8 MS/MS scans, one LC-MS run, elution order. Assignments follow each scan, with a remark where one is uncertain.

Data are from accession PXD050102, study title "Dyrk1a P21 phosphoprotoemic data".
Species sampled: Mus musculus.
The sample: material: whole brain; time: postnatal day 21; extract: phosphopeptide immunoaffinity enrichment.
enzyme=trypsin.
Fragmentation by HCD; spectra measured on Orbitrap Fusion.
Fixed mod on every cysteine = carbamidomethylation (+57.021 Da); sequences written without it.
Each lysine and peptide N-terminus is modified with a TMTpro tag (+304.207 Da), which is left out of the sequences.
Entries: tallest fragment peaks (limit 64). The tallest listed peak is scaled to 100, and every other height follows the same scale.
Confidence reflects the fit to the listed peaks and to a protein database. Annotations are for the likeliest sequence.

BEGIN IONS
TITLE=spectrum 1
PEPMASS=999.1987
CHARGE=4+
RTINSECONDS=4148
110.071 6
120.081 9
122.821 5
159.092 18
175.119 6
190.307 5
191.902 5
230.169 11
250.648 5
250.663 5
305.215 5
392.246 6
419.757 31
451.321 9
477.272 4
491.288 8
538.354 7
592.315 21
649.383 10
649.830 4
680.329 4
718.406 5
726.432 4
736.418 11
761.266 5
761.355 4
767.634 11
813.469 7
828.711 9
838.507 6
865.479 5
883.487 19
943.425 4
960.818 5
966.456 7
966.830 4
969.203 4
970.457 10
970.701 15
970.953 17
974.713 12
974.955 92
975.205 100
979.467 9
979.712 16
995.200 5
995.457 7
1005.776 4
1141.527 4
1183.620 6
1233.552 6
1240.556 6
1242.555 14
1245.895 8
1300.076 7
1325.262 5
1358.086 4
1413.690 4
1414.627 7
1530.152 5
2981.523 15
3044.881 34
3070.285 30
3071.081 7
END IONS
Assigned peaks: [(175.119, "y1 +R"), (838.507, "y5"), (419.757, "y5++"), (477.272, "y6++ +D"), (1183.620, "y8 +TE"), (592.315, "y8++"), (649.830, "y9++ +D"), (392.246, "b1 +S"), (649.383, "b4 +TGV"), (736.418, "b5 +S"), (883.487, "b6 +F"), (1413.690, "b10"), (1141.527, "y17-NH3++"), (718.406, "b5-H2O"), (865.479, "b6-H2O"), (974.713, "p-H3PO4++++"), (120.081, "imm F"), (159.092, "imm W"), (305.215, "whole tag")]
Leading candidate: STGVSFWTQDS(+79.97)DENEQERQSDTEDGSSKR
Confidence: low, 40%
Other possibilities: STGVSFWTQDSDENEQERQS(+79.97)DTEDGSSKR (very low, 35%); STGVSFWT(+79.97)QDSDENEQERQSDTEDGSSKR (very low, 10%)
Source protein: Protein phosphatase 1 regulatory subunit 12A (Ppp1r12a, Q9DBR7)
Location: 851-879
Observed mass: 3992.766 Da

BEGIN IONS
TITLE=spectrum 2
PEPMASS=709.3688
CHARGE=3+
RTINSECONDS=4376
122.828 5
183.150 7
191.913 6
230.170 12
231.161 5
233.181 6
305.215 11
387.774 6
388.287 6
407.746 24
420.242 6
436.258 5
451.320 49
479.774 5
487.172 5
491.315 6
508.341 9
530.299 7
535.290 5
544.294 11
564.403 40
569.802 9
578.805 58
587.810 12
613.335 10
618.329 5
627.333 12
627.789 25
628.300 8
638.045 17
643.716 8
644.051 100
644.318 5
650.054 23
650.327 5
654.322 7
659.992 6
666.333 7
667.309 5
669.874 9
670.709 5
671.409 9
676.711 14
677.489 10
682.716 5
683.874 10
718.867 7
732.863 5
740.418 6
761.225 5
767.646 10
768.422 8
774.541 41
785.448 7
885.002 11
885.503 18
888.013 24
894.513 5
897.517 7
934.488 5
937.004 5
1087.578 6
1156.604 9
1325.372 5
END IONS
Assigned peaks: [(451.320, "y1 +K"), (564.403, "y2 +L"), (677.489, "y3 +L"), (774.541, "y4 +P"), (387.774, "y4++"), (231.161, "b1++ +R"), (671.409, "b4-NH3"), (407.746, "b6-H3PO4++"), (436.258, "b7-H3PO4++"), (479.774, "b8-H3PO4++"), (1087.578, "b9-H3PO4"), (544.294, "b9-H3PO4++"), (627.789, "b10-H3PO4++"), (732.863, "b12-H3PO4++"), (676.711, "p-H3PO4+++"), (305.215, "whole tag")]
Leading candidate: RVAGGS(+79.97)GSES(+79.97)PLLK
Confidence: very high, 99%
Other possibilities: -
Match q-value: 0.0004
Source protein: Phosphatidylserine synthase 2 (Ptdss2, Q9Z1X2)
Location: 7-20
Observed mass: 2125.085 Da

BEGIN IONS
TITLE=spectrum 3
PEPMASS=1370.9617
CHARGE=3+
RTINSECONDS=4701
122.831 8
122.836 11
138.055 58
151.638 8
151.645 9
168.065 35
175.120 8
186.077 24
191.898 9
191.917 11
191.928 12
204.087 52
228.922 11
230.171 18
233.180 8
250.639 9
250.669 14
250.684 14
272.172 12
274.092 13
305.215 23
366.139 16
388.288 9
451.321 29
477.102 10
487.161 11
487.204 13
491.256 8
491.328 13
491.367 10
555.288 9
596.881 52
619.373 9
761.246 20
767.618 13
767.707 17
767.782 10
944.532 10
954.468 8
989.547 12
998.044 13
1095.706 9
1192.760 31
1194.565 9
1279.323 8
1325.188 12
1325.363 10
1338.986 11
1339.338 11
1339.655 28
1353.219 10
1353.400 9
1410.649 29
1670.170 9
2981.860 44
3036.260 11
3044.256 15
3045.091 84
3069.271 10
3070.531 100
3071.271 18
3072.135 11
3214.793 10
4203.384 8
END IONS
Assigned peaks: [(451.321, "y1 +K"), (1095.706, "y4 +PKD"), (1192.760, "y5 +P"), (596.881, "y5++"), (619.373, "b4"), (1194.565, "b9"), (1410.649, "b11 +TD"), (998.044, "y13-H3PO4++"), (305.215, "whole tag")]
Leading candidate: GGSLGCQTETDPDTQS(+79.97)PPYM(+15.99)GATS(+79.97)PPKDK
Confidence: moderate, 70%
Other possibilities: GGSLGCQTETDPDT(+79.97)QSPPYM(+15.99)GATS(+79.97)PPKDK (very low, 10%); GGSLGCQTETDPDTQS(+79.97)PPYM(+15.99)GAT(+79.97)SPPKDK (very low, 5%)
Source protein: Protein piccolo (Pclo, Q9QYX7)
Location: 3491-3519
Observed mass: 4109.863 Da

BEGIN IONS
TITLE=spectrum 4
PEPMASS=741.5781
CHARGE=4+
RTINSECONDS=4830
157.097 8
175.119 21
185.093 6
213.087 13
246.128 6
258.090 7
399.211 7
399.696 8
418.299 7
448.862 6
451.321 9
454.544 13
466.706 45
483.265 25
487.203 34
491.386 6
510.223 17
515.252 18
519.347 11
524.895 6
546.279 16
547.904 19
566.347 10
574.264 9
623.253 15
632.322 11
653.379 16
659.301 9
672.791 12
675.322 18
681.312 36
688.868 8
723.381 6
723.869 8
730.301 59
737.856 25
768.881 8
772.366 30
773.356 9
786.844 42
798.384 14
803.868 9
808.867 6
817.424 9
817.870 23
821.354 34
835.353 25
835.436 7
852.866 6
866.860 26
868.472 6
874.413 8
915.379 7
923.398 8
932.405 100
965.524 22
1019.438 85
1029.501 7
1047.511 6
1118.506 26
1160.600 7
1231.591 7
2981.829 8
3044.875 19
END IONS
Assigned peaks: [(175.119, "y1 +R"), (399.211, "y3 +SH"), (546.279, "y4 +F"), (675.322, "y5 +E"), (835.353, "y6 +C"), (932.405, "y7 +P"), (466.706, "y7++"), (1019.438, "y8 +S"), (510.223, "y8++"), (1118.506, "y9 +V"), (1231.591, "y10 +L"), (623.253, "b7++"), (672.791, "b8++ +V"), (448.862, "b8+++"), (730.301, "b9++ +D"), (487.203, "b9+++"), (786.844, "b10++ +L"), (524.895, "b10+++"), (866.860, "b11++ +C"), (923.398, "b12++ +L"), (915.379, "y7-NH3"), (798.384, "b4-H3PO4"), (399.696, "b4-H3PO4++"), (574.264, "b7-H3PO4++"), (681.312, "b9-H3PO4++"), (737.856, "b10-H3PO4++"), (817.870, "b11-H3PO4++"), (874.413, "b12-H3PO4++"), (157.097, "int(SP-CO)"), (185.093, "int(SP)"), (258.090, "int(PC)")]
Leading candidate: RS(+79.97)TS(+79.97)PHDVDLCLVSPCEFSHR
Confidence: moderate, 65%
Other possibilities: RST(+79.97)S(+79.97)PHDVDLCLVSPCEFSHR (very low, 25%); RS(+79.97)T(+79.97)SPHDVDLCLVSPCEFSHR (very low, 5%)
Source protein: Microtubule-associated protein 1S (Map1s, Q8C052)
Location: 657-677
Observed mass: 2962.283 Da

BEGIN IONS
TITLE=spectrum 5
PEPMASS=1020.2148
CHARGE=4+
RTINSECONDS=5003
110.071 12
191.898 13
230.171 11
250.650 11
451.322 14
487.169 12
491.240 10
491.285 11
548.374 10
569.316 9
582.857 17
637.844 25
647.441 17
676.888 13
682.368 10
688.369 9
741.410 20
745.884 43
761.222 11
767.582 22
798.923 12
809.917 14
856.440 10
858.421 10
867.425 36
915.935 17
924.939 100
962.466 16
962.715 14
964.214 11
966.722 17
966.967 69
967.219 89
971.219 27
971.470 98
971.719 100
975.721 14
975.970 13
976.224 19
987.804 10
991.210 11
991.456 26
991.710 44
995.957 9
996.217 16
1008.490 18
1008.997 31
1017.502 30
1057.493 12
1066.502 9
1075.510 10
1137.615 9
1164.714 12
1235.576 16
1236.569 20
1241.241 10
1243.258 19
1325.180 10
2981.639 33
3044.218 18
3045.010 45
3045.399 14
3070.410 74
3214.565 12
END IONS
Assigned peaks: [(451.322, "y1 +K"), (647.441, "y3 +PV"), (1164.714, "y7"), (582.857, "y7++"), (676.888, "y9++ +GM"), (741.410, "y10++ +E"), (798.923, "y11++ +D"), (856.440, "y12++ +D"), (1137.615, "b7"), (569.316, "b7++"), (637.844, "b8++ +H"), (688.369, "b9++ +T"), (745.884, "b10++ +D"), (809.917, "b11++ +Q"), (867.425, "b12++ +D"), (924.939, "b13++ +D"), (858.421, "b12-H2O++"), (915.935, "b13-H2O++"), (110.071, "imm H")]
Leading candidate: SVRDEVFHTDQDDPSS(+79.97)S(+79.97)DDEGMPYTRPVK
Confidence: very low, 35%
Other possibilities: SVRDEVFHTDQDDPS(+79.97)SS(+79.97)DDEGMPYTRPVK (very low, 35%); SVRDEVFHTDQDDPS(+79.97)S(+79.97)SDDEGMPYTRPVK (very low, 25%)
Source protein: WD repeat-containing protein 44 (Wdr44, Q6NVE8)
Location: 458-486
Observed mass: 4076.830 Da

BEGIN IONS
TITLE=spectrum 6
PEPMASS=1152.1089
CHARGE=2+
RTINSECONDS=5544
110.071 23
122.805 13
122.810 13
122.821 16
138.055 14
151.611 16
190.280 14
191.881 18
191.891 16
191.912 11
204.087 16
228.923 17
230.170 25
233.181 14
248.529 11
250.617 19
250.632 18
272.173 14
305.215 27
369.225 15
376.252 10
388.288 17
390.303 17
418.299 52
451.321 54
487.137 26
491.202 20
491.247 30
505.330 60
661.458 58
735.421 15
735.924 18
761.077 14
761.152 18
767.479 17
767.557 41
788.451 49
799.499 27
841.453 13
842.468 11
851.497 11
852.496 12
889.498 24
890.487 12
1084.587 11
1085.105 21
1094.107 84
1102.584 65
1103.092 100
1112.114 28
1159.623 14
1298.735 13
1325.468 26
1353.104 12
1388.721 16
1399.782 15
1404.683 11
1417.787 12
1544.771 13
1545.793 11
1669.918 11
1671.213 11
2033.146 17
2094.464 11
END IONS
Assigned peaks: [(451.321, "y1 +K"), (661.458, "y3 +PL"), (418.299, "b1 +I"), (505.330, "b2 +S"), (788.451, "b5 +PAD"), (889.498, "b6 +T"), (1388.721, "b11"), (1417.787, "y11-H3PO4"), (1544.771, "b13-H3PO4"), (390.303, "a1"), (305.215, "whole tag")]
Leading candidate: ISPADTPVSESSS(+79.97)PLK
Confidence: moderate, 80%
Other possibilities: ISPADTPVSESS(+79.97)SPLK (very low, 5%)
Source protein: T-box brain protein 1 (Tbr1, Q64336)
Location: 639-654
Observed mass: 2302.203 Da

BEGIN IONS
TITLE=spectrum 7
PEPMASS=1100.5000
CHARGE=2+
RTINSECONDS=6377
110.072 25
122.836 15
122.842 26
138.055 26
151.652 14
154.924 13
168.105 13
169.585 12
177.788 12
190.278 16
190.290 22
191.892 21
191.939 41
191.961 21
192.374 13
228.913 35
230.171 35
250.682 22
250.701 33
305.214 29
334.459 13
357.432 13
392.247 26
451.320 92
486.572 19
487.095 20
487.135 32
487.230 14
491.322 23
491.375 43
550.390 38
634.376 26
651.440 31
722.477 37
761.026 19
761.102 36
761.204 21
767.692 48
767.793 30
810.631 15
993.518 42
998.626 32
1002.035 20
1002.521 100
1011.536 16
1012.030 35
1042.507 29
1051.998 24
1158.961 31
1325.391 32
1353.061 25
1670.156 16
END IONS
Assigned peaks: [(451.320, "y1 +K"), (550.390, "y2 +V"), (651.440, "y3 +T"), (722.477, "y4 +A"), (998.626, "y6 +LY"), (392.247, "b1 +S"), (305.214, "whole tag")]
Leading candidate: SS(+79.97)SS(+79.97)CNDLYATVK
Confidence: very low, 30%
Other possibilities: SSS(+79.97)S(+79.97)CNDLYATVK (very low, 30%); SS(+79.97)S(+79.97)SCNDLYATVK (very low, 30%)
Source protein: Phosphoprotein associated with glycosphingolipid-enriched microdomains 1 (Pag1, Q3U1F9)
Location: 348-360
Observed mass: 2198.985 Da

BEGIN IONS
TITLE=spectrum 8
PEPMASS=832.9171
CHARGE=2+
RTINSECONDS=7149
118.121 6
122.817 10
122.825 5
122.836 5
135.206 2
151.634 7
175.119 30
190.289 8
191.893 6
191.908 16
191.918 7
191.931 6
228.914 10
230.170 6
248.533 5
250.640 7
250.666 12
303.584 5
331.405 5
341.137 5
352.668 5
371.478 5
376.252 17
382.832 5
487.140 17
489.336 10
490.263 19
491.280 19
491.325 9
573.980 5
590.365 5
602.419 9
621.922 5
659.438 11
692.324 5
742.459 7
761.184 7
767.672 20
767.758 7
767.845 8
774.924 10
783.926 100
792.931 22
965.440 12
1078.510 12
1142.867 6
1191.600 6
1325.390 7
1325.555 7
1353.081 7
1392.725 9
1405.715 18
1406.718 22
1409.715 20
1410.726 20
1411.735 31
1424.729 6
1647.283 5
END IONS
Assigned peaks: [(175.119, "y1 +R"), (490.263, "y4 +VTD"), (692.324, "y6 +SD"), (376.252, "b1 +A"), (489.336, "b2 +L"), (602.419, "b3 +L"), (659.438, "b4 +G"), (965.440, "y9-H3PO4"), (1078.510, "y10-H3PO4"), (1191.600, "y11-H3PO4"), (1392.725, "b11-H3PO4"), (783.926, "p-H3PO4++")]
Leading candidate: ALLGFS(+79.97)SDVTDR
Confidence: high, 95%
Other possibilities: ALLGFSS(+79.97)DVTDR (very low, 5%)
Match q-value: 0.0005
Source protein: Striatin (Strn, O55106)
Location: 185-196
Observed mass: 1663.820 Da